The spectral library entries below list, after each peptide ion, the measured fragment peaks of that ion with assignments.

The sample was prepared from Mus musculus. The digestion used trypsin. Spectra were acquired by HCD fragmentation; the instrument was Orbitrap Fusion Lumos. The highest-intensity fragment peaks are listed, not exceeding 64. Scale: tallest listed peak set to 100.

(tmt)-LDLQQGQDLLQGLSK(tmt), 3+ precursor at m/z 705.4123
178.203;21
186.087;12 = int. QG
201.123;5 = int. LS
227.066;3
230.170;27 = whole tag
240.098;4
242.150;6 = int. LQ
244.093;7 = int. QD
284.088;11
297.119;9
299.171;5 = int. LQG
301.114;13 = int. GQD
315.259;4 = a1
343.254;11 = b1
350.216;6
372.234;8 = y5-H2O^2+
376.276;33 = y1
377.239;7
411.162;7
412.146;7
414.245;5
429.173;11 = int. QGQD
442.323;7
442.756;9
443.326;9
458.281;38 = b2
463.308;73 = y2
473.328;4
490.323;7
555.294;5
555.787;4
559.344;4
564.299;8
571.365;47 = b3
576.392;22 = y3
577.355;14
588.392;11
594.381;9
633.413;86 = y4
671.428;10 = a4
677.418;11
687.403;5
699.424;88 = b4
716.450;5
743.461;8 = y5-H2O
744.445;25 = y5-NH3
761.472;42 = y5
769.922;5
799.488;8 = a5
810.455;5 = b5-NH3
827.482;54 = b5
839.519;4
867.477;4 = b6-NH3
874.556;20 = y6
884.503;24 = b6
984.567;5 = a7
1012.561;12 = b7
1102.667;4 = y8
1110.563;13 = b8-NH3
1127.588;100 = b8
1212.676;4 = a9
1223.644;4 = b9-NH3
1240.673;25 = b9
1353.756;8 = b10
Estimated confidence: high, 99%

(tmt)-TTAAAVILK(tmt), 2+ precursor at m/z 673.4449
173.150;5
175.156;3
176.160;9
178.198;4
178.205;8
186.153;4
188.160;6
230.170;76 = whole tag
244.129;3 = int. TAA
248.181;4
287.192;6
303.223;13 = a1
313.187;3 = int. AAAV
315.166;4 = int. TAAA
331.218;26 = b1
376.276;50 = y1
388.240;6
404.271;7 = a2
414.235;4
414.255;4 = b2-H2O
431.281;2
432.266;24 = b2
459.277;4
475.308;10 = a3
485.293;3 = b3-H2O
489.360;47 = y2
503.303;35 = b3
527.320;3
545.350;3
546.345;8 = a4
574.340;56 = b4
601.352;3
602.444;46 = y3
602.853;6
616.386;5
617.382;8 = a5
627.366;2 = b5-H2O
642.427;3
645.377;100 = b5
651.432;13
655.434;3
664.440;10 = parent-H2O^2+
700.419;3
701.512;26 = y4
716.451;10 = a6
726.436;3 = b6-H2O
744.446;92 = b6
772.550;27 = y5
813.503;2
829.536;4 = a7
843.587;25 = y6
857.529;60 = b7
914.624;18 = y7
970.613;19 = b8
988.624;4
1015.671;26 = y8
1116.719;15
1143.733;2
1169.743;2
1170.741;3
1173.752;3
1187.755;34
1188.753;37
1191.763;29
Estimated confidence: high, 99%

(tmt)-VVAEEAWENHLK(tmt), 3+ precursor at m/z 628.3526
120.081;9
159.092;46 = W immonium
178.200;8
187.087;3
218.056;4
223.155;3 = int. HL-CO
230.170;33 = whole tag
235.083;4
251.150;4 = int. HL
252.109;6 = int. NH
276.167;4
301.244;10 = a1
313.713;15 = y3^2+
319.140;3
329.239;17 = b1
344.703;4
353.708;9
362.221;6 = y4-NH3^2+
370.735;5 = y4^2+
376.276;78 = y1
379.219;4
381.152;3 = int. ENH
400.276;7
426.251;3 = y5-H2O^2+
426.743;4 = y5-NH3^2+
428.307;18 = b2
433.298;19
471.350;3 = a3
489.360;79 = y2
499.345;23 = b3
528.296;3 = y6^2+
544.330;6
561.356;12
600.393;6
622.678;13 = parent-NH3^3+
626.419;24 = y3
675.339;6
675.851;3
683.852;4 = y9-H2O^2+
697.849;4 = b10^2+
706.410;3
708.425;6
709.428;7
723.435;7 = y4-NH3
729.435;11 = a5
740.462;22 = y4
757.430;81 = b5
800.472;8 = a6
828.467;100 = b6
838.449;3
851.493;5 = y5-H2O
852.479;8 = y5-NH3
855.955;3
869.504;14 = y5
879.486;4
880.489;5
885.488;4
986.547;8 = a7
1014.541;20 = b7
1038.557;4 = y6-NH3
1055.583;6 = y6
1143.588;19 = b8
1160.616;3
1257.631;17 = b9
Estimated confidence: high, 99%

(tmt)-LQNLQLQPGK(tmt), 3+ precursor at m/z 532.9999
178.202;15
197.128;3
209.092;2
214.155;1 = int. LQ-CO
225.123;2
226.082;1
230.170;15 = whole tag
236.160;1
242.150;5 = int. LQ
265.679;11 = y3^2+
293.182;4
294.145;3
315.260;3 = a1
318.699;2
320.703;3
327.213;3
329.239;2
335.726;2
343.254;13 = b1
345.224;2
349.724;3
352.199;1
360.281;2
376.276;18 = y1
433.297;28 = y2
442.323;3
458.308;2
471.313;22 = b2
511.344;1
512.341;1 = y3-H2O
529.353;6
530.350;100 = y3
545.341;8
557.361;8 = a3
562.565;2
562.817;2
568.329;2 = b3-NH3
570.309;2
570.557;4
570.808;3
584.354;2
585.356;78 = b3
640.398;3 = y4-H2O
641.382;13 = y4-NH3
642.439;2
658.409;3 = y4
670.445;13 = a4
682.399;2
698.439;33 = b4
715.466;7
736.455;2
771.492;3 = y5
786.492;3
798.503;10 = a5
809.471;2 = b5-NH3
826.498;51 = b5
887.539;2
894.560;1
911.586;3 = a6
915.534;5
939.581;8 = b6
955.493;2
956.608;1
1067.639;2 = b7
Estimated confidence: high, 99%

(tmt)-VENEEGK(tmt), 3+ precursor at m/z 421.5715
136.039;3
136.076;2
140.624;1
141.066;3
154.603;1
157.126;4
164.033;1
173.149;3
176.159;2
178.201;21
178.207;5
185.056;2
188.641;2 = y1^2+
190.132;1
195.077;3
203.319;1
208.799;1
209.055;2
217.153;2 = y2^2+
226.082;5
226.671;1
230.170;48 = whole tag
241.082;4
264.098;3
272.668;2 = y3-H2O^2+
276.170;2
296.668;2
301.244;19 = a1
307.239;1
310.103;7
313.244;2
316.766;1
328.255;2
329.238;44 = b1
330.270;1
331.254;2
337.114;2
338.187;1
350.684;2
352.184;3
376.276;38 = y1
376.293;2
430.286;14 = a2
432.295;2
433.297;100 = y2
457.297;3
458.281;53 = b2
475.307;5
488.015;1
527.302;6
544.329;33 = a3
554.313;4 = b3-H2O
555.296;2 = b3-NH3
562.339;19 = y3
572.324;51 = b3
620.327;2
655.362;2
665.345;4
666.328;2
673.371;23 = y4-H2O
683.355;4 = b4-H2O
684.340;8 = b4-NH3
701.366;17 = b4
848.028;2
Estimated confidence: high, 98%